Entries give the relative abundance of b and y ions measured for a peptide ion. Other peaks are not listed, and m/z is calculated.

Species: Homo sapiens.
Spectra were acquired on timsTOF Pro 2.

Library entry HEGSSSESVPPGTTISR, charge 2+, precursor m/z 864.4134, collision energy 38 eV
267.11 (735) <b2>
375.24 (245) <y3>
476.28 (1000) <y4>
498.19 (510) <b5>
828.46 (612) <y8>
900.37 (224) <b9>

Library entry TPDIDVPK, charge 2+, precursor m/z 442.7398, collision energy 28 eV
244.17 (1000) <y2>
314.13 (230) <b3>
343.23 (349) <y3>
427.22 (263) <b4>
458.26 (684) <y4>
542.25 (651) <b5>
571.34 (401) <y5>
641.31 (388) <b6>
686.37 (862) <y6>
783.42 (309) <y7>

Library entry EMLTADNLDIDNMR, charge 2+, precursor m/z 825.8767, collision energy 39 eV
261.09 (514) <b2>
306.16 (282) <y2>
374.17 (309) <b3>
420.20 (500) <y3>
475.22 (423) <b4>
535.23 (805) <y4>
546.26 (191) <b5>
648.31 (1000) <y5>
661.29 (191) <b6>
763.34 (877) <y6>
775.33 (250) <b7>
876.42 (327) <y7>
888.41 (50) <b8>
990.47 (323) <y8>
1003.44 (95) <b9>
1105.49 (386) <y9>
1176.53 (232) <y10>
1277.58 (114) <y11>
1390.66 (105) <y12>

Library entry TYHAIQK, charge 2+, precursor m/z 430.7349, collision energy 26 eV
275.17 (418) <y2>
388.26 (248) <y3>
402.18 (758) <b3>
459.29 (732) <y4>
473.21 (157) <b4>
586.30 (719) <b5>
596.35 (1000) <y5>
714.36 (340) <b6>
759.41 (150) <y6>

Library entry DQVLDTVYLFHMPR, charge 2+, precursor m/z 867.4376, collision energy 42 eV
244.09 (1000) <b2>
272.17 (529) <y2>
343.16 (632) <b3>
403.21 (517) <y3>
456.25 (471) <b4>
540.27 (747) <y4>
672.32 (494) <b6>
687.34 (517) <y5>
800.42 (161) <y6>
934.45 (276) <b8>
963.49 (689) <y7>
1062.56 (506) <y8>
1163.60 (138) <y9>
1391.71 (276) <y11>

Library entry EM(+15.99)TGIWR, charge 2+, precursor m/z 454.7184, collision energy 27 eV
277.09 (113) <b2>
361.20 (682) <y2>
435.15 (118) <b4>
474.28 (67) <y3>
531.30 (1000) <y4>
632.35 (733) <y5>
779.39 (51) <y6>

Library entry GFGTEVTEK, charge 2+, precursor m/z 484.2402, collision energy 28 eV
262.12 (66) <b3>
276.16 (61) <y2>
363.17 (142) <b4>
377.20 (379) <y3>
476.27 (452) <y4>
605.31 (342) <y5>
706.36 (269) <y6>
763.38 (1000) <y7>
910.45 (56) <y8>

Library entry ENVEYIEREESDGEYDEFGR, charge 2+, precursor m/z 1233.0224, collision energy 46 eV
379.21 (657) <y3>
508.25 (800) <y4>
877.39 (1000) <b7>
972.41 (714) <y8>
1087.43 (286) <y9>

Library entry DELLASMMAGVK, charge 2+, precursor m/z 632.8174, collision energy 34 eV
245.08 (714) <b2>
358.16 (571) <b3>
374.24 (517) <y4>
471.24 (275) <b4>
505.28 (363) <y5>
636.32 (374) <y6>
723.35 (461) <y7>
794.39 (1000) <y8>
907.47 (231) <y9>